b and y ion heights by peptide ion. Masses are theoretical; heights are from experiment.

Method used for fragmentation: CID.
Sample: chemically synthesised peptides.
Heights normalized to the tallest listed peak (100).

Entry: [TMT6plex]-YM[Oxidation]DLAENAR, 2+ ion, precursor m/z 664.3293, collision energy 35
655.296: 100 <b3>; 673.363: 75 <y6>; 360.199: 25 <y3>; 968.460: 12 <b6>; 1153.540: 12 <b8>

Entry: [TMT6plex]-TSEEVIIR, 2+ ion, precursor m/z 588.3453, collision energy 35
888.488: 100 <b6>; 775.404: 79 <b5>; 676.335: 78 <b4>; 500.355: 68 <y4>; 1001.572: 53 <b7>;
547.292: 35 <b3>; 845.473: 35 <y7>; 629.398: 32 <y5>; 175.119: 18 <y1>; 331.218: 12 <b1>;
758.441: 8 <y6>; 401.287: 6 <y3>; 418.250: 6 <b2>; 288.203: 4 <y2>

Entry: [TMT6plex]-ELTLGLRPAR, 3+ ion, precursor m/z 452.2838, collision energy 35
573.345: 100 <b3>; 590.866: 97 <b9^2>; 343.209: 94 <y3>; 499.310: 82 <y4>; 555.348: 61 <b8^2>;
175.119: 36 <y1>; 472.297: 36 <b2>; 743.450: 33 <b5>; 359.213: 27 <b1>; 498.819: 24 <y9^2>;
442.277: 21 <y8^2>; 669.415: 18 <y6>; 686.429: 18 <b4>; 391.753: 15 <y7^2>; 506.821: 15 <b7^2>;
335.211: 12 <y6^2>; 856.534: 9 <b6>; 172.108: 6 <y3^2>; 306.701: 6 <y5^2>; 246.156: 3 <y2>;
612.394: 3 <y5>

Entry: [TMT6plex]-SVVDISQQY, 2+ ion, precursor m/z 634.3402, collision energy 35
743.450: 100 <b5>; 958.541: 51 <b7>; 525.230: 36 <y4>; 830.482: 29 <b6>; 416.271: 22 <b2>;
310.140: 20 <y2>; 515.339: 19 <b3>; 753.341: 8 <y6>; 438.198: 5 <y3>; 1086.599: 3 <b8>;
852.410: 2 <y7>

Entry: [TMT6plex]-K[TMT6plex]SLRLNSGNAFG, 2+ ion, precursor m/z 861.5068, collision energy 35
823.991: 100 <b11^2>; 750.457: 85 <b10^2>; 714.938: 53 <b9^2>; 1135.585: 24 <y11>; 587.428: 19 <b1>;
666.284: 12 <y7>; 629.406: 10 <b7^2>; 585.890: 9 <b6^2>; 787.544: 9 <b3>; 657.917: 7 <b8^2>;
943.645: 6 <b4>; 674.460: 5 <b2>; 935.469: 5 <y9>; 1048.553: 5 <y10>; 779.368: 4 <y8>;
1170.772: 4 <b6>; 1056.729: 3 <b5>; 1257.804: 2 <b7>; 1314.826: 2 <b8>; 1499.906: 2 <b10>;
552.241: 1 <y6>; 1428.869: 1 <b9>

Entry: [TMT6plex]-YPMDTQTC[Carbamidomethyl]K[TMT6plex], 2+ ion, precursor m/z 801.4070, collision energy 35
1209.581: 100 <y8>; 866.460: 72 <y5>; 736.354: 63 <b4>; 393.234: 41 <b1>; 637.354: 15 <y3>;
981.487: 11 <y6>; 536.306: 10 <y2>; 605.294: 10 <y8^2>; 765.413: 8 <y4>; 376.276: 7 <y1>;
965.460: 5 <b6>; 621.327: 4 <b3>; 837.401: 3 <b5>; 1066.508: 3 <b7>; 1112.528: 3 <y7>;
1226.538: 3 <b8>; 490.286: 2 <b2>

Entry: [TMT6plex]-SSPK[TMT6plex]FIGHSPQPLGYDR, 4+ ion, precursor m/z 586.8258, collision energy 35
700.409: 100 <b9^2>; 720.367: 86 <y6>; 467.275: 45 <b9^3>; 656.893: 42 <b8^2>; 473.243: 36 <y8^2>;
542.312: 34 <b11^3>; 724.061: 32 <b16^3>; 559.852: 23 <b6^2>; 499.626: 16 <b10^3>; 812.964: 16 <b11^2>;
510.231: 15 <y4>; 945.479: 15 <y8>; 438.264: 14 <b8^3>; 516.759: 12 <y9^2>; 574.663: 12 <b12^3>;
360.687: 10 <y6^2>; 685.719: 10 <b15^3>; 429.776: 8 <b4^2>; 946.543: 8 <b14^2>; 503.310: 7 <b5^2>;
612.357: 6 <b13^3>; 623.315: 6 <y5>; 588.363: 5 <b7^2>; 647.690: 5 <y15^3>; 670.341: 5 <y12^2>;
175.119: 4 <y1>; 848.426: 4 <y7>; 501.287: 3 <b3>; 631.365: 3 <b14^3>; 676.700: 3 <y16^3>;
1014.547: 3 <y16^2>; 404.234: 2 <b2>; 424.717: 2 <y7^2>; 447.230: 2 <y12^3>; 453.209: 2 <y3>;
496.253: 2 <y13^3>; 615.339: 2 <y14^3>; 743.875: 2 <y13^2>; 748.935: 2 <b10^2>; 1032.511: 2 <y9>;
227.108: 1 <y3^2>; 312.161: 1 <y5^2>; 317.202: 1 <b1>; 613.799: 1 <y11^2>

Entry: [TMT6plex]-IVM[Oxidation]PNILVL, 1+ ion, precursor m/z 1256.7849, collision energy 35
1125.690: 100 <b8>; 1026.622: 47 <b7>; 913.538: 27 <b6>; 589.358: 18 <b3>; 442.323: 8 <b2>;
800.454: 6 <b5>; 668.434: 4 <y6>; 571.381: 2 <y5>; 815.470: 2 <y7>; 914.538: 2 <y8>

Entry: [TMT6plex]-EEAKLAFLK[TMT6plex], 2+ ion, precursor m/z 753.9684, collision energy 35
376.276: 100 <y1>; 707.465: 45 <y4>; 1131.661: 41 <b8>; 489.360: 33 <y2>; 636.428: 28 <y3>;
1019.681: 26 <y7>; 687.387: 16 <b4>; 820.549: 16 <y5>; 1018.577: 16 <b7>; 488.255: 15 <b2>;
566.334: 15 <b8^2>; 559.292: 14 <b3>; 359.213: 12 <b1>; 574.866: 12 <y8^2>; 1148.724: 12 <y8>;
871.509: 11 <b6>; 474.826: 8 <y6^2>; 400.739: 7 <b5^2>; 800.472: 6 <b5>; 948.644: 4 <y6>;
344.197: 3 <b4^2>; 410.778: 2 <y5^2>; 510.344: 2 <y7^2>; 354.236: 1 <y4^2>